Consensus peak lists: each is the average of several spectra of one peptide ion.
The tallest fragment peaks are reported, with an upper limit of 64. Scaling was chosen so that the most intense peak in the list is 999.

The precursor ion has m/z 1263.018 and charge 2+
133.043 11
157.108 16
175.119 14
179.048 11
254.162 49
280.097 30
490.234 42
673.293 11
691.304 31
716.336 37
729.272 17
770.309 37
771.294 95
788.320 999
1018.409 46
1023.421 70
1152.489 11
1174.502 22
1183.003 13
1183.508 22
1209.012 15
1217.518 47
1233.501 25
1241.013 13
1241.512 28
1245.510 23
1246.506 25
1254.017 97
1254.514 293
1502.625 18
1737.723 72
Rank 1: RPVC(cam)C(cam)DPC(cam)SLQEGC(cam)C(cam)RPITC(cam) - 0.90
Calculated mass: 2524.0208 Da
Intensity explained: 89%
Order taken from the database: R1-P2, V3-C5, P7-L10, Q11-E12, G13-R16, P17-I18
Explained peaks:
788.320	b6+
1254.514	prec-NH3++
1254.017	prec-H2O++
771.294	b6-NH3+
1737.723	y14+
1023.421	y8+
254.162	b2+
1217.518	a10+
1018.409	b16++
490.234	y4+
770.309	b6-H2O+
280.097	y2+
1246.506	b10+ 13C
1245.510	b10+
1502.625	b12+
729.272	int PVC(cam)C(cam)DP
179.048	y1+
133.043	C(cam) immonium
673.293	b5+

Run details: Organism(s): Homo sapiens. The data were collected using HCD fragmentation.